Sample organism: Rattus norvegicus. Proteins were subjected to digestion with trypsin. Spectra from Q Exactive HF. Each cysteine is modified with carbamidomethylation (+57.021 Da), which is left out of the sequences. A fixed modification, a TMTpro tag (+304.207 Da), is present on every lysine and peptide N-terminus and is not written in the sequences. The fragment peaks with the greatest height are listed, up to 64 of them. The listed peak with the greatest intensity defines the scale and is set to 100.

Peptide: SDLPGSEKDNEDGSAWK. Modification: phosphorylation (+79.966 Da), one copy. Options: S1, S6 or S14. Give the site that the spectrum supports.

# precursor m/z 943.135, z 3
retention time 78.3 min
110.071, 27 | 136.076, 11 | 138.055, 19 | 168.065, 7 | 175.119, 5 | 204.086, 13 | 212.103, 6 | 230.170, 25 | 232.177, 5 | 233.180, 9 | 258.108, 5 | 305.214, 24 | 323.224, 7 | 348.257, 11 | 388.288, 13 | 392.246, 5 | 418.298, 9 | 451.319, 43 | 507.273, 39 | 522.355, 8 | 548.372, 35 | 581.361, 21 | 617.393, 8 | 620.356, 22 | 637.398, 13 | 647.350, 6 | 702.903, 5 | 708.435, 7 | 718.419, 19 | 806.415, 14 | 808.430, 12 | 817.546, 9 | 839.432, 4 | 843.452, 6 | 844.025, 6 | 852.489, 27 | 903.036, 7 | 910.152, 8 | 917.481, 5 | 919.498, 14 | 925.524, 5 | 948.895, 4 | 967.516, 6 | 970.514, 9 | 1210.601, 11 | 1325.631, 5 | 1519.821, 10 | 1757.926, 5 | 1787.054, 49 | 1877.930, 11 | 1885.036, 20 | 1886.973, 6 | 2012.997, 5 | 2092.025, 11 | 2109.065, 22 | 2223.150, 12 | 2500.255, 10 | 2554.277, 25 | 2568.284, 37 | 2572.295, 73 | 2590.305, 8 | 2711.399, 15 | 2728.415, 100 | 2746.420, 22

The signal assigned to b1 at 392.246, b2 at 507.273 and b3 at 620.356 is compatible with S6 and not with S1. Checked against y5 at 852.489, y6 at 967.516 and y8 at 1210.601: S6 fits, no fit for S14. The modification is assigned to S6: SDLPGS(ph)EKDNEDGSAWK.

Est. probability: 99%
Peak assignments: whole tag = 305.214 | b1 = 392.246 | y1 = 451.319 | b2 = 507.273 | b3 = 620.356 | y2 = 637.398 | b8-H3PO4²⁺ = 702.903 | y3 = 708.435 | b6-H3PO4 = 843.452 | y5 = 852.489 | y6 = 967.516 | y8 = 1210.601 | y9 = 1325.631 | b9-H3PO4 = 1519.821 | y10 = 1757.926 | b12-H3PO4 = 1877.930 | y11 = 1886.973 | y13-H3PO4 = 2012.997 | y15-H3PO4 = 2223.150